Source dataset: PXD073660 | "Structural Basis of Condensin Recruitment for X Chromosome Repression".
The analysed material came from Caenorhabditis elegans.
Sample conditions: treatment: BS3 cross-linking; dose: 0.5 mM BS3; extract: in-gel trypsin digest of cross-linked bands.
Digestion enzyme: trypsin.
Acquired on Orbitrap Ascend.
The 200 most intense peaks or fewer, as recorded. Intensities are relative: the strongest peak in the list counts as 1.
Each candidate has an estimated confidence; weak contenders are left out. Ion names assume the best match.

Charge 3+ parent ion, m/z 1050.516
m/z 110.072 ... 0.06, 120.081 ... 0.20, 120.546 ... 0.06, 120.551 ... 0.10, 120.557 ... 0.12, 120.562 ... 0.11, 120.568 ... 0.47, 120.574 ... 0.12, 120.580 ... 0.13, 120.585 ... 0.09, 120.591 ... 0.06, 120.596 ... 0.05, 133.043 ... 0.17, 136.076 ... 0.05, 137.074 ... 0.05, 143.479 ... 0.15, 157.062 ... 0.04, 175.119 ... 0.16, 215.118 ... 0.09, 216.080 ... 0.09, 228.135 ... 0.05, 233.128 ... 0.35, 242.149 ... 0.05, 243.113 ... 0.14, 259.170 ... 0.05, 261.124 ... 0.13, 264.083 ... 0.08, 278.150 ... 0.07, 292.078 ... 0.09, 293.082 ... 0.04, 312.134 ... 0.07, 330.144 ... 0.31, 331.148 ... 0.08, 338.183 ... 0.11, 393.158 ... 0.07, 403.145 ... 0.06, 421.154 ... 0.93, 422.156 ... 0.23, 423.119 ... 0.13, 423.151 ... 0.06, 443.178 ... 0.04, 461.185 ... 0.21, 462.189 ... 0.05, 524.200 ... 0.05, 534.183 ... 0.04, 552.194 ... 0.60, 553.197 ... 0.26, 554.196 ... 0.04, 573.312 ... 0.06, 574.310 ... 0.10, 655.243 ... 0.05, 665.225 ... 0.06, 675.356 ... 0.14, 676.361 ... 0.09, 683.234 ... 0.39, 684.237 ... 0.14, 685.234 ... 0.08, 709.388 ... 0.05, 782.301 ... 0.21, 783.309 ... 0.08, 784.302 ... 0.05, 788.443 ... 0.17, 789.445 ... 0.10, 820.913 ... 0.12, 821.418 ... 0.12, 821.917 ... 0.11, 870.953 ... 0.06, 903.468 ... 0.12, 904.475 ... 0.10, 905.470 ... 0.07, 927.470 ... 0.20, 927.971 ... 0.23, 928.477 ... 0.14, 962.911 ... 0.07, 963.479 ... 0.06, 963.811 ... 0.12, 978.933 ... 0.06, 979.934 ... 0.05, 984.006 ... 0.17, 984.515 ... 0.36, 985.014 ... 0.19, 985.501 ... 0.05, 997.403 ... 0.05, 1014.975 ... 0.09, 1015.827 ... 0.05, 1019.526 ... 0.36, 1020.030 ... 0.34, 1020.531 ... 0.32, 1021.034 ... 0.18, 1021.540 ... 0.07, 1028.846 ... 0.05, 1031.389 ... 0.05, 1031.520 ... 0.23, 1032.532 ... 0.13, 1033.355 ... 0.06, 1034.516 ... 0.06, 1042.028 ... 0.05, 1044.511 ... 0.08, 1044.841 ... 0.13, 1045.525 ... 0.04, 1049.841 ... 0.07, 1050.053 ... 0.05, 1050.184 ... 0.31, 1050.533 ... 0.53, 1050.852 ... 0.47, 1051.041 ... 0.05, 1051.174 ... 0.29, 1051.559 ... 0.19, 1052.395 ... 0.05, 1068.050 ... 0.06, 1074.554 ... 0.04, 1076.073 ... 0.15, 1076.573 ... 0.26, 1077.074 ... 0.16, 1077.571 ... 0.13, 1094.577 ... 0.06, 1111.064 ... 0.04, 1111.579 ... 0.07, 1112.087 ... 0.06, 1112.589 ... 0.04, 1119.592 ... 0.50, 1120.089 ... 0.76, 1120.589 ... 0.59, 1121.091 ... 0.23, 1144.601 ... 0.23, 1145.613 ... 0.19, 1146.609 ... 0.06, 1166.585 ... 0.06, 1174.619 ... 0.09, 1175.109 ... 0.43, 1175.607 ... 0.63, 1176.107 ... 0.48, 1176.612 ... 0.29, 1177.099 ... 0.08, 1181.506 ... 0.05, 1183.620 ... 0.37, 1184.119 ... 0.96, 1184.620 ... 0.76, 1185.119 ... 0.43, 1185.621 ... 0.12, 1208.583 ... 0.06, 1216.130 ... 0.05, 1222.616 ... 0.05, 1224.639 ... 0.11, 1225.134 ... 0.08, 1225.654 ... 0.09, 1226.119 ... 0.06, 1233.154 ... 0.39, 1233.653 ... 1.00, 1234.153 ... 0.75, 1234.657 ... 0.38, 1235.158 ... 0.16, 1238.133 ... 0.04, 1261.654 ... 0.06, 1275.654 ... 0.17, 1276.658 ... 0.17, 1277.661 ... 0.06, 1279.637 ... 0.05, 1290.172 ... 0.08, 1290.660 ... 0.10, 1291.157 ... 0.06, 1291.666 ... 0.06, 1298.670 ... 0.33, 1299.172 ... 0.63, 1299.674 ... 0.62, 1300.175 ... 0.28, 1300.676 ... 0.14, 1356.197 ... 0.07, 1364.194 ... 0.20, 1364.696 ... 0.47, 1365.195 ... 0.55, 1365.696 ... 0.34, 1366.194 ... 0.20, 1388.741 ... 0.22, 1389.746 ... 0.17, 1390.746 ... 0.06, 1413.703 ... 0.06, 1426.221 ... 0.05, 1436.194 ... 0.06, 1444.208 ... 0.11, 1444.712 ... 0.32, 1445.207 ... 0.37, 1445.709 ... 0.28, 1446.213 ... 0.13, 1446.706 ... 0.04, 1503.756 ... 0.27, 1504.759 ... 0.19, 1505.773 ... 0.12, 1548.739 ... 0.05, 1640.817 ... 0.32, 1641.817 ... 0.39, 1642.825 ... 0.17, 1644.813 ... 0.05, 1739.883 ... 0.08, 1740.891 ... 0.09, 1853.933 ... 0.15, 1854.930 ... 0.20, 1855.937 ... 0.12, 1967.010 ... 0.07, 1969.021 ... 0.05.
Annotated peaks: 110.072: imm H | 120.081: imm F | 133.043: imm C(cam) | 136.076: imm Y | 175.119: y1 | 338.183: y2 | 574.310: y4 | 675.356: y5 | 676.361: y5 isotope | 788.443: y6 | 789.445: y6 isotope | 820.913: y13++ | 821.418: y13++ isotope | 821.917: y13++ 2nd isotope | 903.468: y7 | 904.475: y7 isotope | 927.470: y15++ | 927.971: y15++ isotope | 928.477: y15++ 2nd isotope | 984.006: y16++ | 984.515: y16++ isotope | 985.014: y16++ 2nd isotope | 1019.526: y17++ | 1020.030: y17++ isotope | 1020.531: y17++ 2nd isotope | 1021.034: y17++ 3rd isotope | 1031.520: y8 | 1032.532: y8 isotope | 1044.511: precursor-H2O+++ | 1044.841: precursor-H2O+++ isotope | 1076.073: y18++ | 1076.573: y18++ isotope | 1077.074: y18++ 2nd isotope | 1077.571: y18++ 3rd isotope | 1111.064: y19-NH3++ | 1119.592: y19++ | 1120.089: y19++ isotope | 1120.589: y19++ 2nd isotope | 1121.091: y19++ 3rd isotope | 1144.601: y9 | 1145.613: y9 isotope | 1146.609: y9 2nd isotope | 1174.619: y20-H2O++ | 1175.109: y20-NH3++ | 1175.607: y20-NH3++ isotope | 1176.107: y20-NH3++ 2nd isotope | 1176.612: y20-NH3++ 3rd isotope | 1183.620: y20++ | 1184.119: y20++ isotope | 1184.620: y20++ 2nd isotope | 1185.119: y20++ 3rd isotope | 1224.639: y21-NH3++ | 1225.134: y21-NH3++ isotope | 1233.154: y21++ | 1233.653: y21++ isotope | 1234.153: y21++ 2nd isotope | 1234.657: y21++ 3rd isotope | 1275.654: y10 | 1276.658: y10 isotope | 1277.661: y10 2nd isotope | 1290.172: y22-NH3++ | 1298.670: y22++ | 1299.172: y22++ isotope | 1299.674: y22++ 2nd isotope | 1300.175: y22++ 3rd isotope | 1388.741: y11 | 1389.746: y11 isotope | 1390.746: y11 2nd isotope | 1503.756: y12 | 1504.759: y12 isotope | 1505.773: y12 2nd isotope | 1640.817: y13 | 1641.817: y13 isotope | 1642.825: y13 2nd isotope | 1739.883: y14 | 1740.891: y14 isotope | 1853.933: y15 | 1854.930: y15 isotope | 1855.937: y15 2nd isotope | 1967.010: y16
Rank 1: (me2)-AFC(cam)M(ox)MVQSLAINVHDLMLQDITHVYR 0.70; or (me2)-AFC(cam)MM(ox)VQSLAINVHDLMLQDITHVYR 0.15
The site of the modification is ambiguous.
Protein: Condensin complex subunit 1 (dpy-28, Q9U2M1)
Residues: 360-385
Organism: Caenorhabditis elegans